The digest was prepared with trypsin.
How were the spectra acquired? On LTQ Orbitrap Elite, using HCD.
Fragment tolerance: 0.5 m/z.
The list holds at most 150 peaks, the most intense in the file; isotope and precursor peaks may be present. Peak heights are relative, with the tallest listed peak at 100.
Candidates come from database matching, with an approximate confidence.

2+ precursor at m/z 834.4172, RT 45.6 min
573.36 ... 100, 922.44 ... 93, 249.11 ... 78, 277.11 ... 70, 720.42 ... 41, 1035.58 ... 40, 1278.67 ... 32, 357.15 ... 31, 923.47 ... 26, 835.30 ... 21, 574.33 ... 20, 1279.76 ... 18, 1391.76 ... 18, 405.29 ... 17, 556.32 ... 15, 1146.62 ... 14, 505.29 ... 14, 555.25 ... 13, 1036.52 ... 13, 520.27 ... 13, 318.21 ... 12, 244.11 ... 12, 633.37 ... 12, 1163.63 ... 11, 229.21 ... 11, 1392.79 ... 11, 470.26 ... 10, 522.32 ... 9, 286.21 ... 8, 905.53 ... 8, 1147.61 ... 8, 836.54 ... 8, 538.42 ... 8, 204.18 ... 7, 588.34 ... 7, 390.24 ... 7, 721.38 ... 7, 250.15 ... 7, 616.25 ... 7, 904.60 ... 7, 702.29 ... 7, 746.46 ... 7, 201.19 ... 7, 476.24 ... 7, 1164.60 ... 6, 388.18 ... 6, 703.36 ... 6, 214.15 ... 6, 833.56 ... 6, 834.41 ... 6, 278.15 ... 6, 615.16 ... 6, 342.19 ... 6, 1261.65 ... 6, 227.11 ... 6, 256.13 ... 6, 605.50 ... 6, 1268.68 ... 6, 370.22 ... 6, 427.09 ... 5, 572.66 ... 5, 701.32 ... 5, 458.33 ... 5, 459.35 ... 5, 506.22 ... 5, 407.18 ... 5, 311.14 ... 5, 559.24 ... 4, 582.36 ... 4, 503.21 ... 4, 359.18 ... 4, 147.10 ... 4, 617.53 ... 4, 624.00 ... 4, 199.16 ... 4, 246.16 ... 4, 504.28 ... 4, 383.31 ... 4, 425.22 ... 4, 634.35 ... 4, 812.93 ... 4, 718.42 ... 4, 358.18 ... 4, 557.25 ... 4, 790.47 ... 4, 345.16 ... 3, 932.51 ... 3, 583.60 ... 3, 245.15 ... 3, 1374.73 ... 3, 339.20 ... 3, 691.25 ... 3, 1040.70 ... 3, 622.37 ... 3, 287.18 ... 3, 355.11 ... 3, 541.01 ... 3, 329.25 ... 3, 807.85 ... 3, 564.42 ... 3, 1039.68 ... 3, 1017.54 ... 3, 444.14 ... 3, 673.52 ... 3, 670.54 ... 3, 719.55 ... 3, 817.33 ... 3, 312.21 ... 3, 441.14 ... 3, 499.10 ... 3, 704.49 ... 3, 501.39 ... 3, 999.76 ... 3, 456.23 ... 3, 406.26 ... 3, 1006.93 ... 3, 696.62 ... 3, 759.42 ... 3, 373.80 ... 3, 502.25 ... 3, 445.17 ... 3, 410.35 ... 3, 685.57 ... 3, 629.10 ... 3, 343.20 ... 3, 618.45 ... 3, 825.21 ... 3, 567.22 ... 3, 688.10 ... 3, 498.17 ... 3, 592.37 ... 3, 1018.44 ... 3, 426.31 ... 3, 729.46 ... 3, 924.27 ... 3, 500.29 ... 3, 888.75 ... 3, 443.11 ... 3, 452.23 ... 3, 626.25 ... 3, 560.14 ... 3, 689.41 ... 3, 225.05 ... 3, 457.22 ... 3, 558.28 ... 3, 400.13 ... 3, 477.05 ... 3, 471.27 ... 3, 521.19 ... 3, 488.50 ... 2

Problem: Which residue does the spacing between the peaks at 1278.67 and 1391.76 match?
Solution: The spacing of 113.09 matches leucine or isoleucine (L/I), whose residue mass is 113.08.

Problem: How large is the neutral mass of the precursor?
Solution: 1666.820 Da, from (m/z − 1.00728) × 2.

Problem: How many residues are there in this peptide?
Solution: The peptide is 15 residues long.

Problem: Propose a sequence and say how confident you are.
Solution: YLLDQISDFPASNGK
Reliability: 99%
Other contenders: n/a

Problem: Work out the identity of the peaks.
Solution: 147.10 = y1; 204.18 = y2; 249.11 = a2; 277.11 = b2; 318.21 = y3; 390.24 = b3; 405.29 = y4; 406.26 = y4 isotope; 458.33 = y5-H2O; 476.24 = y5; 477.05 = y5 isotope; 505.29 = b4; 506.22 = b4 isotope; 555.25 = y6-H2O; 556.32 = y6-NH3; 557.25 = y6-NH3 isotope; 573.36 = y6; 574.33 = y6 isotope; 616.25 = b5-NH3; 633.37 = b5; 634.35 = b5 isotope; 718.42 = a6; 720.42 = y7; 721.38 = y7 isotope; 729.46 = b6-NH3; 746.46 = b6; 922.44 = y9; 923.47 = y9 isotope; 1017.54 = y10-H2O; 1035.58 = y10; 1036.52 = y10 isotope; 1146.62 = y11-NH3; 1147.61 = y11-NH3 isotope; 1163.63 = y11; 1261.65 = y12-NH3; 1278.67 = y12; 1279.76 = y12 isotope; 1374.73 = y13-NH3; 1391.76 = y13; 1392.79 = y13 isotope